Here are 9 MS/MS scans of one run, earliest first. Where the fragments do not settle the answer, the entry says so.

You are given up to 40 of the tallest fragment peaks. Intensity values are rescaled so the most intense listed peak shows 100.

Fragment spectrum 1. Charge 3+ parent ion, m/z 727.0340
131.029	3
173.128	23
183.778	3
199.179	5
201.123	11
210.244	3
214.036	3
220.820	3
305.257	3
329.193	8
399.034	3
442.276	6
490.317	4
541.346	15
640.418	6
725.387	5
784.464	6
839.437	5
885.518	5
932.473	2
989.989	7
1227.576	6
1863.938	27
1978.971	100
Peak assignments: [(329.193, "y3 +PGR"), (442.276, "y4 +L"), (541.346, "y5 +V"), (640.418, "y6 +V"), (784.464, "y8 +GS"), (885.518, "y9 +T"), (725.387, "y14(2+)"), (839.437, "y16(2+) +DI"), (1863.938, "y18 +GE"), (932.473, "y18(2+)"), (1978.971, "y19 +D"), (989.989, "y19(2+)"), (201.123, "b2 +TV"), (173.128, "a2")]
Best candidate: TVDGEDIVNISETGSVVLPGR with a sodium ion in place of a proton (+21.982 Da) (unlocalised)
Reliability: 90%

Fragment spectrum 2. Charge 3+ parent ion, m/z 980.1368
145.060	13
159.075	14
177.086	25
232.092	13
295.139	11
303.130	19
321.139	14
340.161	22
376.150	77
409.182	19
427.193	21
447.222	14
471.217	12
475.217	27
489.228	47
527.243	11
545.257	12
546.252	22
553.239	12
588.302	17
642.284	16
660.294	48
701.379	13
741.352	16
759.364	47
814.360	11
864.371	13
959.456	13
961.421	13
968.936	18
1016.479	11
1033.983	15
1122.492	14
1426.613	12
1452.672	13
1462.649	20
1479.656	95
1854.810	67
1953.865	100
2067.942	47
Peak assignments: [(177.086, "y2 +SA"), (321.139, "y4 +SG"), (489.228, "y6 +PA"), (546.252, "y7 +G"), (660.294, "y9 +GG"), (759.364, "y10 +V"), (545.257, "b6"), (1479.656, "b14"), (1854.810, "b17 +PYD"), (1953.865, "b18 +V"), (1033.983, "b19(2+) +L"), (159.075, "y2-H2O"), (303.130, "y4-H2O"), (471.217, "y6-H2O"), (642.284, "y9-H2O"), (741.352, "y10-H2O"), (527.243, "b6-H2O"), (814.360, "b9-H2O"), (961.421, "b10-H2O"), (1462.649, "b14-NH3"), (968.936, "b18-NH3(2+)"), (145.060, "internal-GS"), (232.092, "internal-SGS"), (376.150, "internal-PYD"), (475.217, "internal-PYDV"), (588.302, "internal-PYDVL")]
Best candidate: LGSTADASEFENKEPYDVLIVGGGPASGSA
Reliability: 90%
Molecular formula: C127H196N32O48; Bond coverage: 11 of 29; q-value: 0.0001; Organism: Staphylococcus aureus

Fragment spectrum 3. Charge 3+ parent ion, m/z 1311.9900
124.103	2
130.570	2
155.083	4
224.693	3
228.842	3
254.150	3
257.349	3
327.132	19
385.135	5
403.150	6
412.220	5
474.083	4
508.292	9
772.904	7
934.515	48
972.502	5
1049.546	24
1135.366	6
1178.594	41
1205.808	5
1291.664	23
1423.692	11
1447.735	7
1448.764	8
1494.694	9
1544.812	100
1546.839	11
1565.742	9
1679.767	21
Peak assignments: [(508.292, "y4"), (934.515, "y9"), (1049.546, "y10 +N[+0.9840]"), (1178.594, "y11 +E"), (1291.664, "y12 +I"), (1447.735, "y14 +GV"), (1544.812, "y15 +P"), (772.904, "y15(2+)"), (403.150, "b4"), (1423.692, "b14"), (1494.694, "b15 +A"), (1565.742, "b16 +A"), (1679.767, "b17 +N"), (385.135, "b4-H2O"), (155.083, "internal-PG"), (254.150, "internal-PGV"), (327.132, "internal-PND")]
Best candidate: DADTVTVDGVHAELAANIGTPNDLPGVIEN[+0.9840]GAQGIGLYR
Reliability: 90%
Molecular formula: C169H269N47O61; Bond coverage: 12 of 38; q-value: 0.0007

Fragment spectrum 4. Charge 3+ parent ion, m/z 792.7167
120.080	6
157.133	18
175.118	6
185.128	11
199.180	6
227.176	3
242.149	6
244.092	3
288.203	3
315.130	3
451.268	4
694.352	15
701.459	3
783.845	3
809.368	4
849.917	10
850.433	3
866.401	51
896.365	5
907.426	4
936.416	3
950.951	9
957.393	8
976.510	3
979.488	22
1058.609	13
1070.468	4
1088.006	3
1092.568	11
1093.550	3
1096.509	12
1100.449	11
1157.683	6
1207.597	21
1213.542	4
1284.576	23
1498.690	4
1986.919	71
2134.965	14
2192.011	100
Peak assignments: [(175.118, "y1 +R"), (288.203, "y2 +L"), (451.268, "y3 +Y"), (694.352, "y5 +NE"), (809.368, "y6 +D"), (866.401, "y7 +G"), (979.488, "y8 +L"), (1092.568, "y9 +L"), (1207.597, "y10 +D"), (849.917, "y14(2+)"), (907.426, "y15(2+) +D"), (950.951, "y16(2+) +S"), (2134.965, "y18 +FS"), (2192.011, "y19 +G"), (1096.509, "y19(2+)"), (185.128, "b2 +AL"), (242.149, "b3 +G"), (957.393, "b9"), (1070.468, "b10 +I"), (1284.576, "b12 +VD"), (1088.006, "y19-NH3(2+)"), (157.133, "a2"), (199.180, "internal-LL-CO"), (227.176, "internal-LL"), (244.092, "internal-DQ"), (120.080, "immonium F")]
Best candidate: ALGFSSDQEIVDLLGDNEYLR, carrying a sodium ion in place of a proton (+21.982 Da) at an undetermined site
Reliability: 90%
Organism: Staphylococcus aureus

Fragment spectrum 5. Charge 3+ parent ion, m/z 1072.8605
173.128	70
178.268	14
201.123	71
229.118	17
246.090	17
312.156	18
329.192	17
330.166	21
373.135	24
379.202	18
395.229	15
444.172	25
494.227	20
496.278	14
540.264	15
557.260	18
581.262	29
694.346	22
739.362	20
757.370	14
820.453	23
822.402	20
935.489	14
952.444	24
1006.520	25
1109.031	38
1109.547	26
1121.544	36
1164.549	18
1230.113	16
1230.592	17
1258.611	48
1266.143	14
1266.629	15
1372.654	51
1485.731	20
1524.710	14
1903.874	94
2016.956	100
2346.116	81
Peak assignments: [(379.202, "y3 +MTK"), (494.227, "y4 +D"), (581.262, "y5 +S"), (694.346, "y6 +L"), (822.402, "y7 +Q"), (935.489, "y8 +L"), (1006.520, "y9 +A"), (1121.544, "y10 +D"), (1258.611, "y11 +H"), (1372.654, "y12 +N"), (1485.731, "y13 +I"), (1903.874, "y17"), (952.444, "y17(2+)"), (2016.956, "y18 +I"), (1109.031, "y20(2+) +SI"), (2346.116, "y21 +E"), (1230.113, "y22(2+) +I"), (201.123, "b2 +SI"), (757.370, "b7"), (1164.549, "y21-H2O(2+)"), (540.264, "b5-H2O"), (739.362, "b7-H2O"), (173.128, "a2"), (229.118, "internal-ID"), (312.156, "internal-IES-H2O"), (330.166, "internal-IES"), (373.135, "internal-DEQ"), (444.172, "internal-DEQA")]
Best candidate: SIIDEQAIESIISDTDINHDALQLSDMTK with an M+1 precursor
Reliability: 99%
Molecular formula: C135H223N35O53S; Bond coverage: 17 of 28; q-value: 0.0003

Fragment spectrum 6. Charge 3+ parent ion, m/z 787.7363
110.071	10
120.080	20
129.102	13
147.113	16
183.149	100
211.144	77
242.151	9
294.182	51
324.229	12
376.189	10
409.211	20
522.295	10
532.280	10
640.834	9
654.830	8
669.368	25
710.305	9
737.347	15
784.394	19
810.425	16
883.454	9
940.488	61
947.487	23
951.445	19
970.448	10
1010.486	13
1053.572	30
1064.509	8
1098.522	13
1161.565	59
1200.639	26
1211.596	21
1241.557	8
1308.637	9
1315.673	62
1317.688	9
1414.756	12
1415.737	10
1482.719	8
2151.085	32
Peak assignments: [(147.113, "y1 +K"), (294.182, "y2 +F"), (409.211, "y3 +D"), (522.295, "y4 +L"), (669.368, "y5 +F"), (784.394, "y6 +D"), (883.454, "y7 +V"), (940.488, "y8 +G"), (1053.572, "y9 +I"), (1200.639, "y10 +F"), (1315.673, "y11 +D"), (1414.756, "y12 +V"), (2151.085, "y18"), (211.144, "b2 +PI"), (324.229, "b3 +I"), (810.425, "b7"), (947.487, "b8 +H"), (1161.565, "b10 +VD"), (1308.637, "b11 +F"), (654.830, "b11(2+)"), (129.102, "y1-H2O"), (1010.486, "y17-H2O(2+)"), (183.149, "a2"), (242.151, "internal-IQ"), (376.189, "internal-DFI"), (110.071, "immonium H"), (120.080, "immonium F")]
Best candidate: PIIQGWDHVDFIGVDFLDFK
Reliability: 50%
Alternatives: PILQGWDHVDFIGVDFLDFK - 50%
I/L variants: identical fragment masses.

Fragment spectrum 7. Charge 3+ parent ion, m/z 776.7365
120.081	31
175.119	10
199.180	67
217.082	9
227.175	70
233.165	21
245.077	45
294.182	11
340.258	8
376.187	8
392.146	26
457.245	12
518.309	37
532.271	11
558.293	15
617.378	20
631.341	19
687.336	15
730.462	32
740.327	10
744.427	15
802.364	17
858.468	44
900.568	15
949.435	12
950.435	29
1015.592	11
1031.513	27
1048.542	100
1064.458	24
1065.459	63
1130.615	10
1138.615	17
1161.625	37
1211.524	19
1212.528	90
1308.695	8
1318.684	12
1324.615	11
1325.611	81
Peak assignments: [(175.119, "y1 +R"), (518.309, "y4 +PFV"), (617.378, "y5 +V"), (730.462, "y6 +L"), (900.568, "y8 +GL"), (1015.592, "y9 +D"), (1130.615, "y10 +D"), (1318.684, "y12 +ST"), (740.327, "b6"), (120.081, "immonium F")]
Best candidate: QYYDIGVAVSTDDGLLVPFVR with an M+1 precursor
Reliability: 90%
Molecular formula: C107H163N25O33; Bond coverage: 9 of 20; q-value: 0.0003; Organism: Staphylococcus aureus

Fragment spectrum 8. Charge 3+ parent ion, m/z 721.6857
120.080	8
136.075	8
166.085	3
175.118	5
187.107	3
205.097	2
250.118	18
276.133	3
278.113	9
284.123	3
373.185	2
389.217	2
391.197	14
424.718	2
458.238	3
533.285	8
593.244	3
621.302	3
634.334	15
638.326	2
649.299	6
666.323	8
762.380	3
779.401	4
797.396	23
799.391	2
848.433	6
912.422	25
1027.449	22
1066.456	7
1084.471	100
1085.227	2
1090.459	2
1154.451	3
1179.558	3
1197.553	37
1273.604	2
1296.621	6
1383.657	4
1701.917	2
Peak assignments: [(175.118, "y1 +R"), (533.285, "y4 +NML"), (634.334, "y5 +T"), (797.396, "y6 +Y"), (912.422, "y7 +D"), (1027.449, "y8 +D"), (1084.471, "y9 +G"), (1197.553, "y10 +L"), (1296.621, "y11 +V"), (1383.657, "y12 +S"), (278.113, "b2 +NY"), (391.197, "b3 +I"), (666.323, "b6 +FGA"), (779.401, "b7 +L"), (1066.456, "y9-H2O"), (373.185, "b3-H2O"), (649.299, "b6-NH3"), (762.380, "b7-NH3"), (848.433, "b8-H2O"), (250.118, "a2"), (638.326, "a6"), (187.107, "internal-SV"), (205.097, "internal-FG"), (276.133, "internal-FGA"), (389.217, "internal-IFGA"), (120.080, "immonium F"), (136.075, "immonium Y")]
Best candidate: NYIFGALSVLGDDYTNMLR with an M+1 precursor
Reliability: 90%
Molecular formula: C97H148N24O30S; Bond coverage: 13 of 18; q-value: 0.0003

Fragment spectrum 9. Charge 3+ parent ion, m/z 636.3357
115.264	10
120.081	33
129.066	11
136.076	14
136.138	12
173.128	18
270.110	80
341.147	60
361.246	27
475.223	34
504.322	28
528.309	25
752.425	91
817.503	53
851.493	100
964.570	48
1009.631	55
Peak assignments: [(361.246, "y3 +TIK"), (752.425, "y6 +DYL"), (851.493, "y7 +V"), (964.570, "y8 +L"), (136.076, "immonium Y")]
Best candidate: NGDWTLQQLVDYLTIK
Reliability: 90%
Molecular formula: C87H135N21O27; Bond coverage: 4 of 15; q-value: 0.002; Organism: Staphylococcus aureus

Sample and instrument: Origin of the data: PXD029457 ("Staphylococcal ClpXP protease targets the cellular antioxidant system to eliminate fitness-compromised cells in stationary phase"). This sample is of Staphylococcus aureus origin. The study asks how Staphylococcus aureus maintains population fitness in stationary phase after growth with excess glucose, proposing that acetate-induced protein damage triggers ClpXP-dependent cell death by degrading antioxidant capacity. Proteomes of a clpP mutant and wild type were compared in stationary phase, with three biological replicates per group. Enzymatic digestion was performed using trypsin. Mass spectrometer: Orbitrap Fusion Lumos.